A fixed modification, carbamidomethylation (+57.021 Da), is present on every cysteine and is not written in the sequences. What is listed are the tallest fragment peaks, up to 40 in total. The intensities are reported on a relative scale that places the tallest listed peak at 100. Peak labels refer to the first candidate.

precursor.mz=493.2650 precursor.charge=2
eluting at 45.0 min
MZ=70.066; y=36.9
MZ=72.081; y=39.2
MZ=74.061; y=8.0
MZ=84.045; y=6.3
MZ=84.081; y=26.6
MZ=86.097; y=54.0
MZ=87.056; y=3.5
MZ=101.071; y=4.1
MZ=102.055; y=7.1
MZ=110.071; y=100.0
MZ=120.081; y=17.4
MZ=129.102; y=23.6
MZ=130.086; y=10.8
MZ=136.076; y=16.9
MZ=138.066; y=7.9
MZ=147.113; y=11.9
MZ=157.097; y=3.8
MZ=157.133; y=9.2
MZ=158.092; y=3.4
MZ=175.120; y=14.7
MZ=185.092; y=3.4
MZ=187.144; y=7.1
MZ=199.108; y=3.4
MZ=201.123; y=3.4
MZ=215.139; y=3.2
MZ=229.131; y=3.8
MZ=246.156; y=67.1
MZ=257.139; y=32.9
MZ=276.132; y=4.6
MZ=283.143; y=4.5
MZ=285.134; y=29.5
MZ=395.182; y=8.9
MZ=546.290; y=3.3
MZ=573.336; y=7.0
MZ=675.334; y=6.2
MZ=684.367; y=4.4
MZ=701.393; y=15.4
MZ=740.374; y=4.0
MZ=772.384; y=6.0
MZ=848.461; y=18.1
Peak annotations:
  175.120 y1
  246.156 y2
  573.336 y5
  701.393 y6
  848.461 y7
  285.134 b2
  740.374 b6
  158.092 y1-NH3
  229.131 y2-NH3
  684.367 y6-NH3
  395.182 b3-H2O
  257.139 a2
  276.132 internal-FQ
  72.081 Imm-V
  84.045 Imm-Q-NH3
  86.097 Imm-L/I
  101.071 Imm-Q
  110.071 Imm-H
  120.081 Imm-F
Ranking:
- HFQLVDAR (99%)
PTMs: none | Matched intensity: 68% | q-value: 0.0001 | Measured neutral mass: 984.515 Da | Order not shown by the fragments: L4-D6

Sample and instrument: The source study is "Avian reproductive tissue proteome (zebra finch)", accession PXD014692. The sample was sourced from Taeniopygia guttata. Sample conditions: run type: fraction series; extract: RIPA buffer protein extract, SDS-PAGE in-gel tryptic digest. The sample was digested using trypsin. Peptides were fragmented with HCD and the spectra were recorded on Q Exactive.